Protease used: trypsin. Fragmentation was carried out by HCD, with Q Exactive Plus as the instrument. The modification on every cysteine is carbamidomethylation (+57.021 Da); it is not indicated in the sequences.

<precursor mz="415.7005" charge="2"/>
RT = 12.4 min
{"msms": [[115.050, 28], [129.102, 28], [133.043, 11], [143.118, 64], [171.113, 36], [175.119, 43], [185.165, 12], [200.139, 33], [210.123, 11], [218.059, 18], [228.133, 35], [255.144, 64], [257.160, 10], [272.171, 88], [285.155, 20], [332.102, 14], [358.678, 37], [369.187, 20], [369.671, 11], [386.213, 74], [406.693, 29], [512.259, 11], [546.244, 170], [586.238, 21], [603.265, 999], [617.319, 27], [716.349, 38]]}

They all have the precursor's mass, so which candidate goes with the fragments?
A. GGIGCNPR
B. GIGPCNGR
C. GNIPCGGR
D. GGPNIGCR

A fits best. Count the b and y ions that match: 10 for A, 4 for B, 3 for C and 4 for D.

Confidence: confident, 99%
Annotated peaks:
ion	m/z
y5	603.265
y4	546.244
y2	272.171
y3	386.213
internal GI-28	143.118
y2-17	255.144
y1	175.119
y6	716.349
y6^2	358.678
internal GI	171.113
b3	228.133
a3	200.139
prec-18^2	406.693
b2	115.050
y5-17	586.238
b4	285.155
y3-17	369.187
internal GC	218.059
internal GCN	332.102
b3-18	210.123
immonium C(cam)	133.043
a4	257.160